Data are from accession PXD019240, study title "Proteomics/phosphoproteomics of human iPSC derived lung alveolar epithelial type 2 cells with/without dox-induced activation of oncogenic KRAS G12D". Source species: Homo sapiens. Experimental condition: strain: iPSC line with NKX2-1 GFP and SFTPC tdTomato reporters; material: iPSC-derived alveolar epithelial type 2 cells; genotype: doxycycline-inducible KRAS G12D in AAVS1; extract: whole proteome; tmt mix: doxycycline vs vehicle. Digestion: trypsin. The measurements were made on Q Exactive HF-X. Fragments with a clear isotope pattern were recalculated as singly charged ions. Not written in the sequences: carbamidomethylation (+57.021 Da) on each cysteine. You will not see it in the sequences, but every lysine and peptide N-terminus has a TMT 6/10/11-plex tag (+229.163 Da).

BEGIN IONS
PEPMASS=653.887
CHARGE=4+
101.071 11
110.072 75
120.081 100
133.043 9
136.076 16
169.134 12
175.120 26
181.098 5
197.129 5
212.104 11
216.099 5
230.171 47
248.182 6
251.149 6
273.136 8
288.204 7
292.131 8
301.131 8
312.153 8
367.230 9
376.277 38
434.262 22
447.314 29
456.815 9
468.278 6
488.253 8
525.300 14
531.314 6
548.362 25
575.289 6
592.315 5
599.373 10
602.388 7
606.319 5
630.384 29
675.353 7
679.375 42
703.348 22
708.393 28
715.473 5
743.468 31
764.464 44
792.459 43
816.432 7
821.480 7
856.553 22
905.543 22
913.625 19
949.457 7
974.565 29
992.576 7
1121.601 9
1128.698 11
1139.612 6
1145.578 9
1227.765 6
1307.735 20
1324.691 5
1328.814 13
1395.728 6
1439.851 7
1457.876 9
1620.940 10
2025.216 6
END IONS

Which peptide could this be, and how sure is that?
GFPVLLHYQTVSEPAVIKR, 99%

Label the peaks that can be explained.
| m/z | ion |
|---|---|
| 101.071 | imm. Q |
| 110.072 | imm. H |
| 120.081 | imm. F |
| 136.076 | imm. Y |
| 175.120 | y1 |
| 230.171 | whole tag |
| 434.262 | b2 |
| 456.815 | y6 2+ |
| 531.314 | b3 |
| 602.388 | a4 |
| 630.384 | b4 |
| 715.473 | a5 |
| 743.468 | b5 |
| 856.553 | b6 |
| 1128.698 | y8 |
| 1227.765 | y9 |
| 1328.814 | y10 |
| 1439.851 | y11-NH3 |